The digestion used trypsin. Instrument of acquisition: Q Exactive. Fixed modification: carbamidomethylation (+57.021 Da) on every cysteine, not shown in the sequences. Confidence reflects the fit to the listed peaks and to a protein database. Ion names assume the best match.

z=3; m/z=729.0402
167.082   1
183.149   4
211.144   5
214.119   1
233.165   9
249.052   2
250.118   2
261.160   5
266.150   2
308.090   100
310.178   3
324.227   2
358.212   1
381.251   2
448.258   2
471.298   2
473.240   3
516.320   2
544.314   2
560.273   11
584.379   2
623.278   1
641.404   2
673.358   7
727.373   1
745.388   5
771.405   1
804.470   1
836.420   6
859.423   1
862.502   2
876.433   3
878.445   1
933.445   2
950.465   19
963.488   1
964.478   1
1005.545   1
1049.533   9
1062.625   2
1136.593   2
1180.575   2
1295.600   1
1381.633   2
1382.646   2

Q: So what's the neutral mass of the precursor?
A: Taking the proton mass 1.00728 off the m/z and then multiplying by 3 gives 2184.099 Da.

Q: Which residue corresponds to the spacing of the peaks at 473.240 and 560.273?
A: It works out to 87.033, which fits serine (S) (residue mass 87.032).

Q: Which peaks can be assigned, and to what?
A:
233.165 → a2
261.160 → b2
310.178 → y2
324.227 → internal PLL
358.212 → b3
381.251 → internal PLLG
471.298 → b4
473.240 → y3
544.314 → internal PLLGY
560.273 → y4
584.379 → b5
641.404 → b6
673.358 → y5
804.470 → b7
836.420 → y6
933.445 → y7-NH3
950.465 → y7
1005.545 → b9
1049.533 → y8
1136.593 → b10
1180.575 → y9

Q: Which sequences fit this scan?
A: IFPLLGYSNMVNYISYYK
Match probability: 0.99

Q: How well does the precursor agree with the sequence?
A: theoretical_mz=729.0395; error=+1.0 ppm.

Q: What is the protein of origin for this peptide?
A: Hemelipoglycoprotein, putative (IscW_ISCW024299, B7PJC0, Ixodes scapularis), residues 45 to 62.

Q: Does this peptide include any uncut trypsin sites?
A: Missed cleavages: none.